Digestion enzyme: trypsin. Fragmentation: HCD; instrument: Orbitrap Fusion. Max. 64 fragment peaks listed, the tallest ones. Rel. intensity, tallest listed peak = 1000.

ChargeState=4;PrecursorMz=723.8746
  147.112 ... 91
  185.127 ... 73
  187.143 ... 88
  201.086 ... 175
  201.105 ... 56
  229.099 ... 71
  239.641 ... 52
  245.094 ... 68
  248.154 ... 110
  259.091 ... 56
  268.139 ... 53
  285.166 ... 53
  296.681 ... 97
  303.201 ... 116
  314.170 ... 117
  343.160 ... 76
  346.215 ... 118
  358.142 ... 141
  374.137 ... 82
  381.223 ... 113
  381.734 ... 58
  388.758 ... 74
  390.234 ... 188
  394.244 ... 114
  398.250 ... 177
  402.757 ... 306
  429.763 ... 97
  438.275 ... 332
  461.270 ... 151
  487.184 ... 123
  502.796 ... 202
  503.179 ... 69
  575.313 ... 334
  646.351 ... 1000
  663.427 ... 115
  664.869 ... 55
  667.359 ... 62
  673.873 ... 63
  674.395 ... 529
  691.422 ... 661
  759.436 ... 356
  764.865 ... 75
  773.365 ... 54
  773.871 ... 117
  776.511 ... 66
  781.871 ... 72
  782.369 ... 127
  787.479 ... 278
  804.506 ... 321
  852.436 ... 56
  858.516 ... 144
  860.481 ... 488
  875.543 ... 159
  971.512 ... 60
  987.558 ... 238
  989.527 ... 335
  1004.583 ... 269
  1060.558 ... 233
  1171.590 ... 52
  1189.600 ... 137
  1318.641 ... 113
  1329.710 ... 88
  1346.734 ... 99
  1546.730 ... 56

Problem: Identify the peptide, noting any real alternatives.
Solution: QRIPPVLAELNDPMEEAETIANASGVK
P(correct): 99%
Alternative assignments: nothing close

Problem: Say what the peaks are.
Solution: 147.112 = y1, 185.127 = internal LA, 201.086 = internal AE, 201.105 = internal PM-CO, 229.099 = internal PM, 239.641 = b4-NH3^2, 248.154 = b4^2, 259.091 = internal EE, 268.139 = b2-NH3, 285.166 = b2, 296.681 = b5^2, 303.201 = y3, 314.170 = internal LAE, 343.160 = internal LND, 346.215 = b6^2, 358.142 = internal PME, 381.223 = b3-NH3, 390.234 = y4, 394.244 = b7-NH3^2, 398.250 = b3, 402.757 = b7^2, 429.763 = b8-NH3^2, 438.275 = b8^2, 461.270 = y5, 487.184 = internal PMEE, 502.796 = b9^2, 575.313 = y6, 646.351 = y7, 663.427 = a6, 664.869 = b12-H2O^2, 673.873 = b12^2, 674.395 = b6-NH3, 691.422 = b6, 759.436 = y8, 764.865 = y15-H2O^2, 773.871 = y15^2, 776.511 = a7, 787.479 = b7-NH3, 804.506 = b7, 852.436 = b15^2, 858.516 = b8-NH3, 860.481 = y9, 875.543 = b8, 971.512 = y10-H2O, 987.558 = b9-NH3, 989.527 = y10, 1004.583 = b9, 1060.558 = y11, 1171.590 = y12-H2O, 1189.600 = y12, 1318.641 = y13, 1329.710 = b12-NH3, 1346.734 = b12, 1546.730 = y15